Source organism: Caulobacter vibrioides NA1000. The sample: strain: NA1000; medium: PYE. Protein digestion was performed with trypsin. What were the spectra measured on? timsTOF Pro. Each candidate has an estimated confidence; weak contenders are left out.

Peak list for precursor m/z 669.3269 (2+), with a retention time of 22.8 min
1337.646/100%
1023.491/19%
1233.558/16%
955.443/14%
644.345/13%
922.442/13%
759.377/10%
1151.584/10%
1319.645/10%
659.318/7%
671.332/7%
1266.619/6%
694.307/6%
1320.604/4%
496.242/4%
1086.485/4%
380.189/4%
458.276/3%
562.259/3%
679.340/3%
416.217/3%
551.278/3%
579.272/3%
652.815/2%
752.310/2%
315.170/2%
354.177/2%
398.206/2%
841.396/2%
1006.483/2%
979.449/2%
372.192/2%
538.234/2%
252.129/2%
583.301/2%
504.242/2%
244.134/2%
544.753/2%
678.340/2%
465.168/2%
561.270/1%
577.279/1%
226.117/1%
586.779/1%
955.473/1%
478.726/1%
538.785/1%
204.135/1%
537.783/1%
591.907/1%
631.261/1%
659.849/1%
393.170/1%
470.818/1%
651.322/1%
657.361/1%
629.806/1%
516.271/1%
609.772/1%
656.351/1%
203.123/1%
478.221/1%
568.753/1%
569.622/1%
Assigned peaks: 458.276: y4, 644.345: y5 +W, 759.377: y6 +D, 380.189: y6^2, 922.442: y7 +Y, 1023.491: y8 +T, 1151.584: y9 +K, 1266.619: y10 +D, 315.170: b3 +ADK, 416.217: b4 +T, 579.272: b5 +Y, 694.307: b6 +D, 979.449: b8 +WV, 1006.483: y8-NH3, 398.206: b4-H2O, 561.270: b5-H2O, 562.259: b5-NH3, 1337.646: parent
Proposed peptides:
  ADKTYDWVSPR 0.99
PTMs: none
Monoisotopic mass: 1336.6412 Da
Precursor error: -1.4 ppm
Intensity explained: 62%
Bonds covered: 8 of 10
Protein match: TonB dependent receptor (CCNA_03615, A0A0H3CDK2)
Location: 435-445
Protein's organism: Caulobacter vibrioides
Observed mass: 1336.639 Da
Stretches of unproven order: S9-R11